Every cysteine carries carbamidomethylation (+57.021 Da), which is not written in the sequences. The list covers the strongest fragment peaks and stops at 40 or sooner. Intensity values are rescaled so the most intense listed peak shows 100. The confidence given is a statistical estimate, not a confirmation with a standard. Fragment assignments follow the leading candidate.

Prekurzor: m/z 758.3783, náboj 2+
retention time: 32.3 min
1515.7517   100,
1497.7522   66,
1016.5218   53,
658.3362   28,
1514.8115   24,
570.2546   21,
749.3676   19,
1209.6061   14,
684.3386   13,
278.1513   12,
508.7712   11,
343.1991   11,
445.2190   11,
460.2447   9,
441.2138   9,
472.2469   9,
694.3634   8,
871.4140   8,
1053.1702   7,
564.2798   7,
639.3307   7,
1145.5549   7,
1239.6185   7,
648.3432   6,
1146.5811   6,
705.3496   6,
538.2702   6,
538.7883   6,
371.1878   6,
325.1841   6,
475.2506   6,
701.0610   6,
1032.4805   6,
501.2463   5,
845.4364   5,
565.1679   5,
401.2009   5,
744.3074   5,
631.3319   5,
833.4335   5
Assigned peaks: 278.1513 = y2 | 371.1878 = b4 | 441.2138 = y3 | 538.2702 = b10++ | 564.2798 = y9-H2O++ | 570.2546 = y4 | 658.3362 = y11++ | 749.3676 = parent-H2O++ | 1016.5218 = y8 | 1145.5549 = y9
ID: EAGIEPHVIEYMK
Probability correct: 99%
Other contenders: none found
Elemental formula: C68H106N16O21S
Calculated monoisotopic mass: 1514.7439 Da
Backbone bonds with an ion: 6 of 12
Organism: Brucella abortus
Neutral mass: 1514.742 Da
Order taken from the database: E1-A2, G3-I4, P6-I9, M12-K13

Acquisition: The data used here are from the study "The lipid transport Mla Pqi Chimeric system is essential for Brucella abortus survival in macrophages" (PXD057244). The biological material was derived from Brucella abortus. Recorded for this sample: material: cell lysate; extract: Strep-tag affinity pull-down of MpcA (MagStrep XT beads). The sample was digested using trypsin. Data were collected on timsTOF Pro.